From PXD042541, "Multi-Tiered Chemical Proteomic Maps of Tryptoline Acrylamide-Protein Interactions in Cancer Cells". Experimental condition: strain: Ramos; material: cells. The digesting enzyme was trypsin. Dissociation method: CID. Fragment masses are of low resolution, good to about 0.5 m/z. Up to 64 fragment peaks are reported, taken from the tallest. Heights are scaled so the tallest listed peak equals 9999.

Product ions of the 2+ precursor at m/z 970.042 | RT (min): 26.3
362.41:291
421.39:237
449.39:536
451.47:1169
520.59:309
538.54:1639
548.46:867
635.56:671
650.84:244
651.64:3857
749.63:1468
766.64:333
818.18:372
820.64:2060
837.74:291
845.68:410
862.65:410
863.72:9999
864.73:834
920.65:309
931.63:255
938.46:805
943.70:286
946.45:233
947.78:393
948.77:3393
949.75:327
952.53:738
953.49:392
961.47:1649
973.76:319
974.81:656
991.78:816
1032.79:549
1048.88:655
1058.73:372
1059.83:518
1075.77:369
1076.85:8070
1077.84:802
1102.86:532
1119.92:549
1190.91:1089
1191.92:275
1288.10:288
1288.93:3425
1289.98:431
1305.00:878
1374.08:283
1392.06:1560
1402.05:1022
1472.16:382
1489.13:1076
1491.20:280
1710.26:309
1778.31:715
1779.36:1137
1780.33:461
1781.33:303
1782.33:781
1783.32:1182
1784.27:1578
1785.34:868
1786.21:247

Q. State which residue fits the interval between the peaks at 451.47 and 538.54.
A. Delta = 87.07; match: serine (S) (residue mass 87.03).

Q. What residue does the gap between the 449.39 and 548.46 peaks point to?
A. The match is valine (V): gap 99.07, residue mass 99.07.

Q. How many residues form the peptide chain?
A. 13 amino acid residues.

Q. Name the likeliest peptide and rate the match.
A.
  [TMTpro]-GSVSNAQQPDLSK[TMTpro] (near certain)

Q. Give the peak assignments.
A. 451.47 = y1, 538.54 = y2, 651.64 = y3, 766.64 = y4, 863.72 = y5, 991.78 = y6, 1119.92 = y7, 1190.91 = y8, 1305.00 = y9, 1392.06 = y10, 1491.20 = y11, 362.41 = b1, 449.39 = b2, 548.46 = b3, 635.56 = b4, 749.63 = b5, 820.64 = b6, 948.77 = b7, 1076.85 = b8, 1288.93 = b10, 1402.05 = b11, 1489.13 = b12, 845.68 = y5-18, 973.76 = y6-18, 974.81 = y6-17, 1102.86 = y7-17, 931.63 = b7-17, 1058.73 = b8-18, 1059.83 = b8-17, 421.39 = a2, 920.65 = a7, 1048.88 = a8, 961.47 = parent-18^2+, 864.73 = y5 13C, 949.75 = b7 13C, 1077.84 = b8 13C, 1191.92 = y8 13C, 1289.98 = b10 13C

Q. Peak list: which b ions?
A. b1, b2, b3, b4, b5, b6, b7, b8, b10, b11 and b12.

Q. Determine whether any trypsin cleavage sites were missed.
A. None present.